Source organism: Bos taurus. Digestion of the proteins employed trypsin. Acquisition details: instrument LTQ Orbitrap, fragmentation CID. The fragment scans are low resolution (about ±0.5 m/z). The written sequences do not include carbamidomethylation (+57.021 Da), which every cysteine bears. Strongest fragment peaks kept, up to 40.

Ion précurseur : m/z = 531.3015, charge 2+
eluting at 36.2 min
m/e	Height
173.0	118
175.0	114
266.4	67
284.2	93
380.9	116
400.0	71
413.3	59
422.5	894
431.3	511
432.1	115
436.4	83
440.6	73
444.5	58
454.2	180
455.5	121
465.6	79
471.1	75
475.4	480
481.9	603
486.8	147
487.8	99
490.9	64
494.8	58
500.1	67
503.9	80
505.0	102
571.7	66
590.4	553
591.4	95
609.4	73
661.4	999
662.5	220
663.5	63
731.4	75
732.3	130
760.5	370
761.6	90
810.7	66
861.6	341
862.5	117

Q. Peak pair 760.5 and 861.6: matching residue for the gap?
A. gap=101.1; residue=threonine (T); residue mass=101.0

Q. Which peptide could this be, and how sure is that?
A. VTTVADATKR
Reliability: 99%
Alternative assignments: none

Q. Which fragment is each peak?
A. 661.4 -> y6, 422.5 -> y8-H2O++, 481.9 -> y9++, 590.4 -> y5, 431.3 -> y8++, 475.4 -> y4, 760.5 -> y7, 861.6 -> y8, 662.5 -> y6 M+1, 862.5 -> y8 M+1, 380.9 -> y7++, 175.0 -> y1, 591.4 -> y5 M+1, 284.2 -> b3-H2O, 761.6 -> y7 M+1, 731.4 -> a8

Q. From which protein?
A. Ig-like domain-containing protein (F1MZ44), residues 87 to 96.

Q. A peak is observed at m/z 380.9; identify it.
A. m/z 380.9 is identified as y7++, representing the last 7 residues (VADATKR), charge 2+.

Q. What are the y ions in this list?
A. y1, y4, y5, y6, y7, y8 and y9.